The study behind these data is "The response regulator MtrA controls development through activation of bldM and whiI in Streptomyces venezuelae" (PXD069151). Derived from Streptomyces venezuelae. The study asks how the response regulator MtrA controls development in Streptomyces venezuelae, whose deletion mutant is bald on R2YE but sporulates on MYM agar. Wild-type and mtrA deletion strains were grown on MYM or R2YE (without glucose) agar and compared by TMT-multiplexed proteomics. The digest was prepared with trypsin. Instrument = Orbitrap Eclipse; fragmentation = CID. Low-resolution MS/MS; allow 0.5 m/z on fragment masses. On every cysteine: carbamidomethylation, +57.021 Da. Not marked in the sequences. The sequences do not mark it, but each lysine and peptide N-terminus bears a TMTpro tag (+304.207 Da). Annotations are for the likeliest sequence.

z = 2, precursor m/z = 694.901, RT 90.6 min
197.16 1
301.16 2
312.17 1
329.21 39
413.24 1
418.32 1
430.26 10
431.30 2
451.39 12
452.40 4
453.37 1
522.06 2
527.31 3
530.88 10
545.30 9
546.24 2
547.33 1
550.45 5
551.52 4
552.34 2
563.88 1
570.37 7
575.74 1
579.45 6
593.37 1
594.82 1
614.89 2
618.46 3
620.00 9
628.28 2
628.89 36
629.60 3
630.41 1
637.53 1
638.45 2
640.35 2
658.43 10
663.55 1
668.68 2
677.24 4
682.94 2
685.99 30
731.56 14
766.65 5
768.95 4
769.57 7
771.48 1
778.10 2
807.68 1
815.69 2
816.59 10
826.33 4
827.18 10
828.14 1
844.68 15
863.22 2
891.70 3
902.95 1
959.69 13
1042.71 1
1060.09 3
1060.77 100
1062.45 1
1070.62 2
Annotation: 329.21 -> y3 +PVN, 430.26 -> y4 +T, 545.30 -> y5 +D, 658.43 -> y6 +L, 618.46 -> b3 +IEA, 731.56 -> b4 +I, 844.68 -> b5 +L, 959.69 -> b6 +D, 1060.77 -> b7 +T, 527.31 -> y5-H2O, 816.59 -> a5, 685.99 -> parent-H2O^2, 431.30 -> y4 M+1, 546.24 -> y5 M+1
Match: IEAILDTPVN
P(correct): 0.99
Mods: only the fixed ones; Species: Streptomyces venezuelae; Cleavage: one end was not made by the enzyme